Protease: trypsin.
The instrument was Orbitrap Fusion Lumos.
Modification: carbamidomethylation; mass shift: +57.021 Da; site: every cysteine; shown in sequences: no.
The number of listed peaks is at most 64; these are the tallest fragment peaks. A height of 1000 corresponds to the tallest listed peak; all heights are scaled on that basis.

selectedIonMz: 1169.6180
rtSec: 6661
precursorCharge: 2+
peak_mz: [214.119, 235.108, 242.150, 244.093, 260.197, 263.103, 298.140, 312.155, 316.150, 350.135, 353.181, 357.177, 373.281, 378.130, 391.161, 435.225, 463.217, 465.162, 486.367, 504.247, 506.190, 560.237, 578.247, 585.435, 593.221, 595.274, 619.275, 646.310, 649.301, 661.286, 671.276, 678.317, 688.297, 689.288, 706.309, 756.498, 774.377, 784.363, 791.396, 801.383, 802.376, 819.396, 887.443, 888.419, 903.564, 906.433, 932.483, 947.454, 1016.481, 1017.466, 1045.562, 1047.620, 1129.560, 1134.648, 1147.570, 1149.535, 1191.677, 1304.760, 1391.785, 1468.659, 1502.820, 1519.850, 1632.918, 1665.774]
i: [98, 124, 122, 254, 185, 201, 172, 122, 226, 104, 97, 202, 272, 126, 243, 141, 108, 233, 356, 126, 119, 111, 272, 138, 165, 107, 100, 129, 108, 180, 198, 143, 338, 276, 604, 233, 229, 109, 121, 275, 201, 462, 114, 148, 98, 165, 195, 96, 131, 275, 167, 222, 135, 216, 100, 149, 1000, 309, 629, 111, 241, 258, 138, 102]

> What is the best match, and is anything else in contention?
LSDFDQLQSLGSGSFGNVILIK
Reliability: very high, 99%

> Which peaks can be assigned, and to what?
y12 1191.68
y14 1391.79
b6 706.31
b7 819.40
y4 486.37
b6-H2O 688.30
y13 1304.76
b6-NH3 689.29
b9-NH3 1017.47
b7-H2O 801.38
y3 373.28
b5 578.25
y15 1519.85
internal DQ 244.09
internal FDQ 391.16
y15-NH3 1502.82
y7 756.50
internal SDFD 465.16
b3 316.15
y10 1047.62
y11 1134.65
internal DQL 357.18
internal DF 263.10
y2 260.20
b3-H2O 298.14
a4 435.23
y16 1632.92
y5 585.44
b10-H2O 1129.56
b9-H2O 1016.48
internal DFD 378.13
internal FDQL 504.25
internal SF 235.11
internal QL 242.15
a7 791.40
internal DFDQ 506.19
b5-H2O 560.24
b4 463.22
internal SDF 350.14
b10 1147.57
y8 903.56
internal NV 214.12
b8 947.45

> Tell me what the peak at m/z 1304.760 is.
That's y13 at m/z 1304.760, in other words the last 13 residues (LGSGSFGNVILIK), charge 1+.